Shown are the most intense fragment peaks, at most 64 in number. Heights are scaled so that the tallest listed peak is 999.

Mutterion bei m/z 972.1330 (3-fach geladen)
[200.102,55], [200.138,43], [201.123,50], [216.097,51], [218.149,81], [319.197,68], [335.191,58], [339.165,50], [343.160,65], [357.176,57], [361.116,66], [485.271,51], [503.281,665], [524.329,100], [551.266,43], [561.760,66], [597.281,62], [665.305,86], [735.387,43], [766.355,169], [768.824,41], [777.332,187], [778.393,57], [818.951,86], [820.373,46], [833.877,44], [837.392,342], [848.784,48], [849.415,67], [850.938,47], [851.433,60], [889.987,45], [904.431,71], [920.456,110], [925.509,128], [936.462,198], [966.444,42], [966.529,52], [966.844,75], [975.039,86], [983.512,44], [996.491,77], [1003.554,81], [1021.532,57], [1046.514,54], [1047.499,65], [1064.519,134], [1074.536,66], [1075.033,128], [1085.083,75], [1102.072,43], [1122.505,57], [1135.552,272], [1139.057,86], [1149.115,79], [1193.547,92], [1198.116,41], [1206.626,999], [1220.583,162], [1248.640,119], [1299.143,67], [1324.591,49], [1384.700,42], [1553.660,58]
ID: ILGHNNEAASDAMNDLLAQVATNTDSTK
ID confidence: 0.99
Mods: none; Chemical formula: C119H196N36O47S; Bonds covered: 15 of 27; Protein match: AP-1 complex subunit gamma (AP1G2, A0A671XF13); Location: 255-282; Order not shown by the fragments: I1-A8, S10-D11, N14-D15, T24-D25, S26-K28
Peak identities: 335.191: y3, 343.160: internal-NDL, 361.116: internal-MND, 551.266: y5, 561.760: b11^2, 597.281: b12^2, 665.305: y6, 766.355: y7, 768.824: b15-NH3^2, 777.332: b15^2, 820.373: y8-NH3, 833.877: b16^2, 837.392: y8, 849.415: b8, 920.456: b9, 936.462: y9, 1046.514: y10-H2O, 1047.499: y10-NH3, 1064.519: y10, 1122.505: b11, 1135.552: y11, 1193.547: b12, 1248.640: y12, 1324.591: b13, 1553.660: b15

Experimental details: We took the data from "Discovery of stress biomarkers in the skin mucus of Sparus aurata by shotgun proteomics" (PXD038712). The sample material stems from Sparus aurata. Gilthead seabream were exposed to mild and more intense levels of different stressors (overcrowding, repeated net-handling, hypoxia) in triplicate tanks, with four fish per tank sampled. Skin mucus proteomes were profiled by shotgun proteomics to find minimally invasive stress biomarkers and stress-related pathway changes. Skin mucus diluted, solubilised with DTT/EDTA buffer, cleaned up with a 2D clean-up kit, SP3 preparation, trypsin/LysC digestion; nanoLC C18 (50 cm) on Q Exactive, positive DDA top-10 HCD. Conditions of this sample: material: skin mucus; treatment: hypoxia. enzyme=trypsin. Acquisition instrument: Q Exactive.